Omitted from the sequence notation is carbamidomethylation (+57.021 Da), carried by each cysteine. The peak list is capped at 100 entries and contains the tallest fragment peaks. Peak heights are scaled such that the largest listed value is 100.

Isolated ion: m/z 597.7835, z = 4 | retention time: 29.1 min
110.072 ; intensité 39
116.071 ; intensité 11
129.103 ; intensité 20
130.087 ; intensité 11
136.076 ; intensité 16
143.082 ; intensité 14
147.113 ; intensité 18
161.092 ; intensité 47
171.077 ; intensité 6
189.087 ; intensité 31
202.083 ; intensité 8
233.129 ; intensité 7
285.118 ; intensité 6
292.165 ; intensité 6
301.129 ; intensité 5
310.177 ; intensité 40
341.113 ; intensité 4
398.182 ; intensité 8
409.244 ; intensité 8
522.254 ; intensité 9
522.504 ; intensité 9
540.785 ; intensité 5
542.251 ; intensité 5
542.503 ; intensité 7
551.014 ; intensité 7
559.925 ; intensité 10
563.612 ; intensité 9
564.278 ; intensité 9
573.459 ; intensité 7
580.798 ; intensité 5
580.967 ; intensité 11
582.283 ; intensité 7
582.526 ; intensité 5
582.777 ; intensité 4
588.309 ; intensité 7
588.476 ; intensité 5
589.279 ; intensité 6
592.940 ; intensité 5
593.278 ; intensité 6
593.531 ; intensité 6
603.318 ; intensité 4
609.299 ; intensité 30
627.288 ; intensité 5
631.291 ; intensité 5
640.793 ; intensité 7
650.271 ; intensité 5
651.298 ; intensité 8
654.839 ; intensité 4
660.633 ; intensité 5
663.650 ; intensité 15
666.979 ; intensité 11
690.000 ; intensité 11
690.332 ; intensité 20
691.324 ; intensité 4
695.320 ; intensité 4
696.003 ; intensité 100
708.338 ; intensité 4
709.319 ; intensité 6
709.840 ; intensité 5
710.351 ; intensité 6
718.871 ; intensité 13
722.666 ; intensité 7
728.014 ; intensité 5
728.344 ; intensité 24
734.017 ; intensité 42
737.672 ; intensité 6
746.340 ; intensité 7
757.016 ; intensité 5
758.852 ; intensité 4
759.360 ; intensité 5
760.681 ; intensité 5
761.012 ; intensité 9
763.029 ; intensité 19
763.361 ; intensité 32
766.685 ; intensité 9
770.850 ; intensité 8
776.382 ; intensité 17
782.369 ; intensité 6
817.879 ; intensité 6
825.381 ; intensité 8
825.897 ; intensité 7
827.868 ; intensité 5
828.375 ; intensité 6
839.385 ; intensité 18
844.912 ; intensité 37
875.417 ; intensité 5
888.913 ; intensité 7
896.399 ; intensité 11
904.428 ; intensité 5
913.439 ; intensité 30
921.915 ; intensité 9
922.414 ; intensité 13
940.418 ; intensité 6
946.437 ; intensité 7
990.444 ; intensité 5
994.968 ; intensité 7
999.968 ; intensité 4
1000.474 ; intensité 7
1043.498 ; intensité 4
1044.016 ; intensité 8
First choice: TSNPYHHDQLDRIFNVMGFP 99%
Modifications: none
Elemental formula: C107H154N30O31S
Theoretical neutral mass: 2387.1117 Da
Precursor error: -2.8 ppm
Share of listed intensity explained: 53%
Protein match: Cyclin-dependent kinase 8 (CDK8, P49336)
Organism: Homo sapiens
Residues whose order the peaks leave open: L10-D11, R12-M17, G18-F19
Ions assigned: 116.071 is y1, 540.785 is y9^2+, 654.839 is y11^2+, 718.871 is y12^2+, 776.382 is y13^2+, 844.912 is y14^2+, 563.612 is y14^3+, 913.439 is y15^2+, 609.299 is y15^3+, 994.968 is y16^2+, 663.650 is y16^3+, 1043.498 is y17^2+, 696.003 is y17^3+, 522.254 is y17^4+, 734.017 is y18^3+, 763.029 is y19^3+, 189.087 is b2, 690.332 is b17^3+, 710.351 is y12-17^2+, 904.428 is y15-18^2+, 171.077 is b2-18, 285.118 is b3-18, 161.092 is a2, 593.278 is p-18^4+, 593.531 is p-17^4+, 202.083 is SN internal, 301.129 is YH internal, 398.182 is PYH internal, 650.271 is PYHHD internal, 110.072 is H immonium, 136.076 is Y immonium, 522.504 is y17^4+ iso1, 763.361 is y19^3+ iso1

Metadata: organism=Homo sapiens. How were the ions fragmented? By HCD.